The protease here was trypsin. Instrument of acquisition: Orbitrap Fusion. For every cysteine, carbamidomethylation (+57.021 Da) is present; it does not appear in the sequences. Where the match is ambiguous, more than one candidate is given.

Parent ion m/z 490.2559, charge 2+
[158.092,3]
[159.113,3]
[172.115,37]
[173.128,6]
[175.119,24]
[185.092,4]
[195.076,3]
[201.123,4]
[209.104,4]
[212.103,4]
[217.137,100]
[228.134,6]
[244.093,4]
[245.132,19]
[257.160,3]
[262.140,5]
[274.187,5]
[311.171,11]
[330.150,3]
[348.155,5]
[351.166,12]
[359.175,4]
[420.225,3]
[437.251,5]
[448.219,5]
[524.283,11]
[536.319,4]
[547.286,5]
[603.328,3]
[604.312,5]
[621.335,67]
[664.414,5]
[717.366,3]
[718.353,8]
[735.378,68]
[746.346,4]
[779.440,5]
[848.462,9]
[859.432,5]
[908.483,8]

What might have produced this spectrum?
MINPSYVR
Certainty: very strong
Other candidates: none

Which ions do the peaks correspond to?
y1 at 175.119, y2 at 274.187, y3 at 437.251, y4 at 524.283, y5 at 621.335, y5(2+) at 311.171, y6 at 735.378, y7 at 848.462, b2 at 245.132, b3 at 359.175, y1-NH3 at 158.092, y2-NH3 at 257.160, y3-NH3 at 420.225, y5-H2O at 603.328, y5-NH3 at 604.312, y6-H2O at 717.366, y6-NH3 at 718.353, a2 at 217.137, internal-PS at 185.092, internal-NP at 212.103, internal-IN at 228.134, internal-PSY at 348.155
Likely also present: VTSSSVEDKTFIR/3 at m/z 490.26, with b2 at 201.123, y4 at 536.319, y5 at 664.414, y6 at 779.440, y7 at 908.483